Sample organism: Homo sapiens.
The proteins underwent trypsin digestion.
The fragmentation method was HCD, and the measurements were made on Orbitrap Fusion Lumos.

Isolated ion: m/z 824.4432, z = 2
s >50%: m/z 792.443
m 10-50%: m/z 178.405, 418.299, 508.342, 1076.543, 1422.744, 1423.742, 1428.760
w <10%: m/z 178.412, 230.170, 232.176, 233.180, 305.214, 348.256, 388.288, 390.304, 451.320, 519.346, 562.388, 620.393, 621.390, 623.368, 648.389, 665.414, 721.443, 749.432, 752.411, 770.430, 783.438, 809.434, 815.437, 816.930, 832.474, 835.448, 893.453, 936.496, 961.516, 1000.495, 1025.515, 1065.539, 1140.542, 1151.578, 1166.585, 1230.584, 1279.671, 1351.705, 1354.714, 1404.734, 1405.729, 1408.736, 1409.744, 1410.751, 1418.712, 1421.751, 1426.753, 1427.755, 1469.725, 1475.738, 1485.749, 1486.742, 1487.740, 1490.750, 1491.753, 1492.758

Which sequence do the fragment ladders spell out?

Charge 2+ and m/z 824.4432 put the neutral mass of the precursor at 1646.872 Da.

Take water plus a proton (19.018) as the start and read the y series from the C-terminus:
y1 451.320: +432.302 = K(+304.21)
y2 508.342: +57.022 = G
y3 623.368: +115.026 = D
y4 752.411: +129.043 = E
y6 1000.495: +248.084 = tentatively M(+15.99) + T, order unknown
y8 1230.584: +230.089 = tentatively E + T, or M + V, order unknown
From the last y ion to the whole peptide (MH+): 417.30 = L/I with the terminal +304.21

b series, N-terminal residue first, counted from a proton (1.007):
b1 418.299: +417.292 = L/I with the terminal +304.21
b2 519.346: +101.047 = T
b3 648.389: +129.043 = E
b4 749.432: +101.043 = T
b6 1025.515: +276.083 = tentatively E + M(+15.99), order unknown
b7 1140.542: +115.027 = D
Mass difference, last b ion to MH+ minus H2O: 489.33 = tentatively G + K(+304.21), order unknown

Given the precursor mass, the b ion at 749.432 and the y ion at 752.411 break bonds that are 147.04 apart: M(+15.99)

Match = [+304.2071]-LTETM[+15.9949]EDGK[+304.2071], mass (calc.) = 1646.868 Da. These steps cannot tell L from I.

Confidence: 0.99
Identified fragments: 792.443 is parent-CH4SO²⁺, 508.342 is y2, 418.299 is b1, 1076.543 is b7-CH4SO, 1166.585 is y8-CH4SO, 648.389 is b3, 749.432 is b4, 305.214 is intact tag, 519.346 is b2, 1140.542 is b7, 623.368 is y3, 390.304 is a1, 835.448 is y5-CH4SO, 936.496 is y6-CH4SO, 451.320 is y1, 1230.584 is y8, 752.411 is y4, 815.437 is parent-H2O²⁺, 961.516 is b6-CH4SO, 1065.539 is y7-CH4SO, 1000.495 is y6, 832.474 is b5-CH4SO, 1025.515 is b6, 721.443 is a4, 620.393 is a3